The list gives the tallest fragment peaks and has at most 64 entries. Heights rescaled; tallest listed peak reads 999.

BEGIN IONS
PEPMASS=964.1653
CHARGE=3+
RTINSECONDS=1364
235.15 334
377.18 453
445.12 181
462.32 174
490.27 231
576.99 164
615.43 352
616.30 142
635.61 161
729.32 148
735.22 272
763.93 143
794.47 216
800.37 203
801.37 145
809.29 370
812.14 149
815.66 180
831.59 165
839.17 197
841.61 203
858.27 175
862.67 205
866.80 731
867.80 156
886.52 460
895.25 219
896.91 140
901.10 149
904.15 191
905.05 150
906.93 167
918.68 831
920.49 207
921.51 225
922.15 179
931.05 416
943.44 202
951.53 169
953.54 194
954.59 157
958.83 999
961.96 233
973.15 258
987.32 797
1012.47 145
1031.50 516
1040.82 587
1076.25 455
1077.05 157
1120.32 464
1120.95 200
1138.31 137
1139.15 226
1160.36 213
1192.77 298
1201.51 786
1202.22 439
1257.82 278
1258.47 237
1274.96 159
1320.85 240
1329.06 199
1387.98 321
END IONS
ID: YAAALYSAGHKQNKLDQISTDLNNVR (very strong, 99%)
Mods: none
Elemental formula: C125H200N38O41
Error: +0.3 ppm
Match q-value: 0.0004
From protein: Oligomycin sensitivity conferral protein (atp-3, Q7JNG1)
Residues: 55-80
Organism: Caenorhabditis elegans
Peak labels:
615.43 → y5
831.59 → y7
918.68 → y8
1031.50 → y9
815.66 → y14++
943.44 → y16++
1012.47 → y17++
1040.82 → y18++
1076.25 → y19++
1201.51 → y21++
1257.82 → y22++
862.67 → y23+++
1329.06 → y24++
886.52 → y24+++
235.15 → b2
377.18 → b4
490.27 → b5
809.29 → b15++
866.80 → b16++
987.32 → b18++
921.51 → b17-H2O++
462.32 → a5
616.30 → y5 isotope

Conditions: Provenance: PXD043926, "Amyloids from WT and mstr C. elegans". organism=Caenorhabditis elegans. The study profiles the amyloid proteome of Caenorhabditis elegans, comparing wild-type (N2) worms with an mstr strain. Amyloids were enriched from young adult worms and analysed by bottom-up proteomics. Digestion protease: trypsin. Note that the data were acquired on Orbitrap Fusion Lumos with HCD fragmentation. Fragments were measured at unit resolution, so match them within 0.5 m/z.